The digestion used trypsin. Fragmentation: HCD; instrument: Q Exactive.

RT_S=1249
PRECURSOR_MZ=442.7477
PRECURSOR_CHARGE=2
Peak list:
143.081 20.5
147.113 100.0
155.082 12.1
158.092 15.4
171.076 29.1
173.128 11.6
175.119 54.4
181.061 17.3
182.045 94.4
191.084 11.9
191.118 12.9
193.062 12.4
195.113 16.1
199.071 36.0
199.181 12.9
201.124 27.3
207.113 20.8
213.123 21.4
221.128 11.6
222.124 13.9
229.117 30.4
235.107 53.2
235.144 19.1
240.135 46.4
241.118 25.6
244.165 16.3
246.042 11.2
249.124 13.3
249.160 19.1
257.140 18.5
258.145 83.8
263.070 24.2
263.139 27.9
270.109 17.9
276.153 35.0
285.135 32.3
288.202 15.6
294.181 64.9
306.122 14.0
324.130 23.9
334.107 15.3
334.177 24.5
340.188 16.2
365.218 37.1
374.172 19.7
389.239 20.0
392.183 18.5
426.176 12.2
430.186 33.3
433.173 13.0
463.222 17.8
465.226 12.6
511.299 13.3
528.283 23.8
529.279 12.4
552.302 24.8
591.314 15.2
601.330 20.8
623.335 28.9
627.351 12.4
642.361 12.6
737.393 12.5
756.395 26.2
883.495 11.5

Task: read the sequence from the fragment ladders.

The precursor's neutral mass is 883.481 Da, given m/z 442.7477 and charge 2+.

Starting from water plus a proton (19.018), the y series reads from the C-terminus:
y1 147.113: +128.095 = K
y2 294.181: +147.068 = F
y3 365.218: +71.037 = A
y4 528.283: +163.065 = Y
y5 627.351: +99.068 = V
y6 756.395: +129.044 = E
From: last y ion; to: whole peptide (MH+); difference: 128.09 = K

From a start of one proton (1.007), the b ions read from the N-terminal end:
b2 258.145: +257.138 = a gap consistent with E + K, or R + T
b(n) 591.314: +333.169 = unidentified residues
How far from the last b ion to MH+ minus water? 275.16 = a gap consistent with F + K

Answer: the peptide is KEVYAFK, with calculated mass 883.480 Da.

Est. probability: 99%
Interpreted peaks: 147.113: y1; 240.135: b2-H2O; 241.118: b2-NH3; 258.145: b2; 294.181: y2; 334.177: int(VYA); 340.188: b3-NH3; 365.218: y3; 374.172: int(EVY-H2O); 392.183: int(EVY); 463.222: int(EVYA); 528.283: y4; 591.314: b5; 627.351: y5; 756.395: y6